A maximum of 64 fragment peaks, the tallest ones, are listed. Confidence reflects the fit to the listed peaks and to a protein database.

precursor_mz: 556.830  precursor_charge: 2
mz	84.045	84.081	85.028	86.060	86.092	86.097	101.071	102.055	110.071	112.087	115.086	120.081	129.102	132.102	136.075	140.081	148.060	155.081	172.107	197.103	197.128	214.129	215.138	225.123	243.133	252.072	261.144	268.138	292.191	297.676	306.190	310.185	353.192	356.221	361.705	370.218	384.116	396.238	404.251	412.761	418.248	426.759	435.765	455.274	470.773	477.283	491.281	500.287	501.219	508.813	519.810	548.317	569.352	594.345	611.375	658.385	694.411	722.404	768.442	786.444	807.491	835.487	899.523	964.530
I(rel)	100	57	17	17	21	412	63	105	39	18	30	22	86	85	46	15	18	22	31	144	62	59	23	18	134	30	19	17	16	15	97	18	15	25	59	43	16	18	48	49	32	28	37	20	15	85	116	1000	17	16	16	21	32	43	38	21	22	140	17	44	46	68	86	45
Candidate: GRIQRQLEI
Est. probability: 0.99
Other candidates: none
Molecular formula: C47H85N17O14
Monoisotopic mass: 1111.6462 Da
Explained intensity: 52%
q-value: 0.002
Matched peaks: imm. E-18 = 84.05, imm. L/I = 86.10, imm. Q = 101.07, imm. E = 102.06, imm. R-17 = 112.09, y1 = 132.10, b2-17 = 197.10, b2 = 214.13, y2-18 = 243.13, y2 = 261.14, b5-17(2+) = 297.68, b5(2+) = 306.19, b3-17 = 310.19, y3-18 = 356.22, b6-17(2+) = 361.71, b6(2+) = 370.22, b7-17(2+) = 418.25, b7(2+) = 426.76, b4 = 455.27, b8(2+) = 491.28, y8-17(2+) = 519.81, prec-17(2+) = 548.32, b5-17 = 594.35, b5 = 611.38, y5 = 658.39, b6-17 = 722.40, y6-18 = 768.44, y6 = 786.44, b7-17 = 835.49, y7 = 899.52, b8-17 = 964.53

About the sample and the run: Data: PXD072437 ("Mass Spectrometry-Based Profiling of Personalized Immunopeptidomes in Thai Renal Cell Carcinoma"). Organism: Homo sapiens. Recorded for this sample: material: kidney tumour tissue; clinical group: renal cell carcinoma; extract: HLA class I immunopeptides (W6/32 immunoprecipitation); fraction: 2. Note that the peptides were measured with no protease digestion. Instrument | Q Exactive HF.